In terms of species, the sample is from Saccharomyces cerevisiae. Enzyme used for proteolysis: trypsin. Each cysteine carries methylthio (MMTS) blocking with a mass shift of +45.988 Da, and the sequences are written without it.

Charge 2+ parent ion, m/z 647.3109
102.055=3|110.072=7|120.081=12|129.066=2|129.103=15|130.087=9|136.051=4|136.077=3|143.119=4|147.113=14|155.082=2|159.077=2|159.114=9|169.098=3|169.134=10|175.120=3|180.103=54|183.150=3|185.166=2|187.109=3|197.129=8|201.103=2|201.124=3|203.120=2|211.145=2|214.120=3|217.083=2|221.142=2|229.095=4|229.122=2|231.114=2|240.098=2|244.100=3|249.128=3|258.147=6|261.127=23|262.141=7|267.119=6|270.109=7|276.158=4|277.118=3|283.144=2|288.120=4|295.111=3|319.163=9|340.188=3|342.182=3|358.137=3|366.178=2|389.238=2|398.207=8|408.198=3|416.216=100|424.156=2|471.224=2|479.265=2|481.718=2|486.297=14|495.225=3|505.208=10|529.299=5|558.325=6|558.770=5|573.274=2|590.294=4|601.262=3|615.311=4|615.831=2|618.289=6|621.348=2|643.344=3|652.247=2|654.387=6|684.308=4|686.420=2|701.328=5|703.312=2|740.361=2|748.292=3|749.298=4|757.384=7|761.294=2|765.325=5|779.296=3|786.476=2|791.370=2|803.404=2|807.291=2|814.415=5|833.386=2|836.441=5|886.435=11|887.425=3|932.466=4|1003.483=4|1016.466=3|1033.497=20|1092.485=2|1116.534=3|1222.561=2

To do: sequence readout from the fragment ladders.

With m/z 647.3109 and charge 2+, the precursor has a neutral mass of 1292.607 Da.

We read the y series from the C-terminus, starting from water plus a proton (19.018):
y1 147.113: +128.095 = K
y2 262.141: +115.028 = D
y3 319.163: +57.022 = G
y4 416.216: +97.053 = P
y5 529.299: +113.083 = L/I
y6 643.344: +114.045 = N
y7 757.384: +114.040 = N
y8 886.435: +129.051 = E
y9 1033.497: +147.062 = F
Spacing between the final y ion and MH+: 260.12 = perhaps L/I + M(+15.99), or P + Y (order unknown)

Stepping through the b ions from the N-terminus, beginning from a proton (1.007):
b2 261.127: +260.120 = perhaps L/I + M(+15.99), or P + Y (order unknown)
b3 408.198: +147.071 = F
b? 765.325: +357.127 = a stretch of undetermined residues

Putting the steps together: {260.120}FENNLPGDK. This is not a full sequence. I and L are not distinguished.

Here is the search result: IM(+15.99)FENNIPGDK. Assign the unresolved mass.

Gap 260.120 -> IM(+15.99) (260.119)
Peptide mass: 1292.607 Da (calculated).

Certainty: 99%
Assignments:
ion	m/z
y1+	147.113
y2+	262.141
y3+	319.163
y4+	416.216
y5+	529.299
y6+	643.344
y7+	757.384
y8+	886.435
y9+	1033.497
b2+	261.127
b3+	408.198
b6+	765.325
y1-H2O+	129.103
y1-NH3+	130.087
y4-H2O+	398.207
y7-NH3+	740.361
y9-NH3+	1016.466
y10-CH4SO+	1116.534
b2-CH4SO+	197.129
b6-CH4SO+	701.328
b6-NH3+	748.292
b7-CH4SO+	814.415
p-CH4SO++	615.311
int PG	155.082
int IP-CO	183.150
int IP	211.145
int NN	229.095
int M(+15.99)F-CO	267.119
int PGD	270.109
int FE	277.118
int M(+15.99)F	295.111
int ENN	358.137
int M(+15.99)FE	424.156
int ENNI	471.224
int FENN	505.208
imm. E	102.055
imm. F	120.081